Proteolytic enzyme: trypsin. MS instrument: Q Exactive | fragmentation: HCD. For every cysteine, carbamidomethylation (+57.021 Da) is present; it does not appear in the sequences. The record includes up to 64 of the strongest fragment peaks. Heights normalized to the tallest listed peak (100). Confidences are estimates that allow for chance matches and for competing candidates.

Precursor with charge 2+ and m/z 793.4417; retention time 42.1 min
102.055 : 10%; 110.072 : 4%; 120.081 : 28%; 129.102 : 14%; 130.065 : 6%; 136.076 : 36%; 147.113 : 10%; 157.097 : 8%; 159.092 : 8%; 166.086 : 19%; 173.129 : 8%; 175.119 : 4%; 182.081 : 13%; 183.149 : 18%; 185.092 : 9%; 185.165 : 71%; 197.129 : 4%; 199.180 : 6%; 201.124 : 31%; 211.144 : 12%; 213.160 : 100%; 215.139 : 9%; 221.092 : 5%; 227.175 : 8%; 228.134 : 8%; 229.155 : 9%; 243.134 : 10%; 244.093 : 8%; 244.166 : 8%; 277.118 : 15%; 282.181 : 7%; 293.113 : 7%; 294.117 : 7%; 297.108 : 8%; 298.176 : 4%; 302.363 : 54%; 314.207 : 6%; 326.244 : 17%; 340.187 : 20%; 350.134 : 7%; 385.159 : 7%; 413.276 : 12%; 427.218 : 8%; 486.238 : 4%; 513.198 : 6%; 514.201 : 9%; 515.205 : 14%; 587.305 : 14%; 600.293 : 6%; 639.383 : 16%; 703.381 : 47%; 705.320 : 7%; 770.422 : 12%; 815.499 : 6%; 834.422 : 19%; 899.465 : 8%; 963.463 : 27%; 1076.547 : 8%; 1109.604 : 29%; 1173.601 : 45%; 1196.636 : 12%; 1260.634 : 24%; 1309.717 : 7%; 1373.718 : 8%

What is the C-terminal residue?
That is lysine (K).

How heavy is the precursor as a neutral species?
Take the m/z, subtract 1.00728, multiply what remains by 2, and you get 1584.869 Da.

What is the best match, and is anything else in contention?
VIISPLEMPM[Oxidation]QLAK
P(correct): 99%
Alternative assignments: nothing close

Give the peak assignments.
{"immonium E": 102.055, "y1-H2O": 129.102, "y1": 147.113, "int(SP-CO)": 157.097, "int(PL-CO)": 183.149, "int(SP)": 185.092, "a2": 185.165, "int(II-CO)": 199.180, "y2-NH3": 201.124, "int(PL)": 211.144, "b2": 213.160, "int(LE-CO)": 215.139, "int(II)": 227.175, "int(LE)": 243.134, "int(ISP)": 298.176, "y3-NH3": 314.207, "b3": 326.244, "int(PLE)": 340.187, "b4": 413.276, "int(SPLE)": 427.218, "int(PM[Oxidation]QL)": 486.238, "y10^2": 587.305, "y6-CH4SO": 639.383, "y6": 703.381, "y7-CH4SO": 770.422, "y7": 834.422, "y8-CH4SO": 899.465, "y8": 963.463, "y9": 1076.547, "y10-CH4SO": 1109.604, "y10": 1173.601, "y11-CH4SO": 1196.636, "y11": 1260.634, "y12-CH4SO": 1309.717, "y12": 1373.718}

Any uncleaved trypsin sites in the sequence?
Missed cleavages: none.